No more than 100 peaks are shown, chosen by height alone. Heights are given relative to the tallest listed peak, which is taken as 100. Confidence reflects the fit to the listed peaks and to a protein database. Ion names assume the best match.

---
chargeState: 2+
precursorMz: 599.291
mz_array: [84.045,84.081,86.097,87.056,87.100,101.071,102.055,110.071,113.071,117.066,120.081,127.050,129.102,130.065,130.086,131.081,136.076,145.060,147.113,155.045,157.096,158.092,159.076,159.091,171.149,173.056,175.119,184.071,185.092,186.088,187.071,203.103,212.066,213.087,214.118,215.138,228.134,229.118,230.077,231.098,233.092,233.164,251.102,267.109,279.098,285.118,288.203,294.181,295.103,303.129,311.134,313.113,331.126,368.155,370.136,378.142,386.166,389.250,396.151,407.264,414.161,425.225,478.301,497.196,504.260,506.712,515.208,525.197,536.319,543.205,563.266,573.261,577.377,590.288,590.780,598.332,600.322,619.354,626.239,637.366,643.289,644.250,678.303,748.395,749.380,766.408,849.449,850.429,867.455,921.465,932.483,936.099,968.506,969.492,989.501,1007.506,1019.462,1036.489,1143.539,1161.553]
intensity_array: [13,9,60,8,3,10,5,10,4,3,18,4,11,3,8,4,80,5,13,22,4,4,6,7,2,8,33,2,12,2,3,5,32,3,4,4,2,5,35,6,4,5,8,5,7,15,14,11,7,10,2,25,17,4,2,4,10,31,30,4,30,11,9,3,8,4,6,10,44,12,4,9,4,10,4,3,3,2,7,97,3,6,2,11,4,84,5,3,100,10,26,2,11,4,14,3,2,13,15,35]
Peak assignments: y1 (175.119), y2 (288.203), y3 (389.250), y4 (536.319), y5 (637.366), y6 (766.408), y7 (867.455), y8 (968.506), b2 (173.056), b3 (230.077), b4 (331.126), y1-NH3 (158.092), y5-H2O (619.354), y6-H2O (748.395), y6-NH3 (749.380), y7-H2O (849.449), y7-NH3 (850.429), y7-H2O++ (425.225), y9-H2O (1007.506), y9-H2O++ (504.260), b2-H2O (155.045), b3-H2O (212.066), b4-H2O (313.113), b5-H2O (414.161), b6-H2O (543.205), b7-H2O (644.250), a2 (145.060), a4 (303.129), precursor-H2O++ (590.288), precursor-NH3++ (590.780), internal GT-CO (131.081), internal GT (159.076), internal TT-H2O (185.092), internal TT (203.103), internal TE-H2O (213.087), internal TI (215.138), internal TE (231.098), Imm-E-H2O (84.045), Imm-L/I (86.097), Imm-E (102.055), Imm-F (120.081), Imm-L/I iso1 (87.100)
Candidates:
- [Formyl]-GSGTTETFTIR: high, 85%
- GS[Formyl]GTTETFTIR: very low, 5%
Positional isomers that this scan does not fully resolve.
Modifications: formylation on the N-terminus
Chemical formula: C50H80N14O20
Calculated mass: 1196.5673 Da
Intensity explained: 62%
Bonds covered: 9 of 10
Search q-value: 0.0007
Protein's organism: Flavobacterium johnsoniae
Neutral mass: 1196.567 Da
Residues whose order the peaks leave open: G1-S2

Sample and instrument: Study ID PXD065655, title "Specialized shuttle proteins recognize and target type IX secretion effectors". Source species: Flavobacterium johnsoniae. Recorded for this sample: strain: CJ1827 (streptomycin-resistant derivative of ATCC 17061); material: cell lysate; medium: Casitone Yeast Extract (CYE); extract: anti-GFP co-immunoprecipitation after DSSO cross-linking. The enzyme used for digestion was trypsin. The data come from Q Exactive Plus. Fragment peaks have been charge-reduced to 1+ wherever their charge could be determined.